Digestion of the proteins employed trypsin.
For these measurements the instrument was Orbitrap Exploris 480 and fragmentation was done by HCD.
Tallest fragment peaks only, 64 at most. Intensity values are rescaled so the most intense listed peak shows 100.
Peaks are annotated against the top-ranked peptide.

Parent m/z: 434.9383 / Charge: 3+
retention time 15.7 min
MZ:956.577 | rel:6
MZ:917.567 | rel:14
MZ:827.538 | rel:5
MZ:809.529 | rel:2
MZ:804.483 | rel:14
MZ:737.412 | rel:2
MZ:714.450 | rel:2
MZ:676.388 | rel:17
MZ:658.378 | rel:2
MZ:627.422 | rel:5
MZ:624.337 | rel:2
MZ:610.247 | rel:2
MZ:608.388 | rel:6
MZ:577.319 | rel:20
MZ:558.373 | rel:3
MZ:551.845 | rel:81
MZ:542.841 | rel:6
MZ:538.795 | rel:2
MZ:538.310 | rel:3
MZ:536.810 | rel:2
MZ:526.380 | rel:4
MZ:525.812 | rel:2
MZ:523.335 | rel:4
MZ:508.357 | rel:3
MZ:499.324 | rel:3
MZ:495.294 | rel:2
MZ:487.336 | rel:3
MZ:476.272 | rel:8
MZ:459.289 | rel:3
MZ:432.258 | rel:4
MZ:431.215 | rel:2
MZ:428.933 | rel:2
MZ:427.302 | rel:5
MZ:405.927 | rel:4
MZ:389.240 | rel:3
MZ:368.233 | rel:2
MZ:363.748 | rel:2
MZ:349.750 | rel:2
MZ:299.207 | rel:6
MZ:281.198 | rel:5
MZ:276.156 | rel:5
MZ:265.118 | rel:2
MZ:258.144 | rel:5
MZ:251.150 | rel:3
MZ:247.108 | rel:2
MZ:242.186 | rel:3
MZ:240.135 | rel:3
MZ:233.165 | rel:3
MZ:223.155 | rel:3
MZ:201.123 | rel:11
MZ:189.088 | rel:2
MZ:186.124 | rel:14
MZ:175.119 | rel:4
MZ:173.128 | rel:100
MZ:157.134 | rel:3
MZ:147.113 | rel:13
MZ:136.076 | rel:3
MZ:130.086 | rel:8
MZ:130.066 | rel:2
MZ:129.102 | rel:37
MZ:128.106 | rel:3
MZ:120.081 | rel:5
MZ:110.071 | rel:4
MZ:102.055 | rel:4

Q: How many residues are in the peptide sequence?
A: A total of 12 residues.

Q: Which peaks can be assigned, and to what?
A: a2+ = 173.128, y10++ = 551.845, y1-H2O+ = 129.102, y5+ = 577.319, y6+ = 676.388, internal GK = 186.124, y7+ = 804.483, y8+ = 917.567, y1+ = 147.113, b2+ = 201.123, y4+ = 476.272, y1-NH3+ = 130.086, internal IGK = 299.207, y11++ = 608.388, y10-H2O++ = 542.841, y2+ = 276.156, b8+ = 827.538, b3+ = 258.144, internal GKLK = 427.302, b6+ = 627.422, y9++ = 523.335, y11+++ = 405.927, imm E = 102.055, y8++ = 459.289, internal KL = 242.186, y3+ = 389.240, b3-H2O+ = 240.135, b5+ = 499.324, b4-H2O+ = 368.233, prec-H2O+++ = 428.933, y6-H2O+ = 658.378, internal TSLE = 431.215, b7++ = 363.748, y2-NH3++ = 130.066, internal TS = 189.088, b8-H2O+ = 809.529

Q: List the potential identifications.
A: SIGKLKVTSLEK
Est. probability: 0.99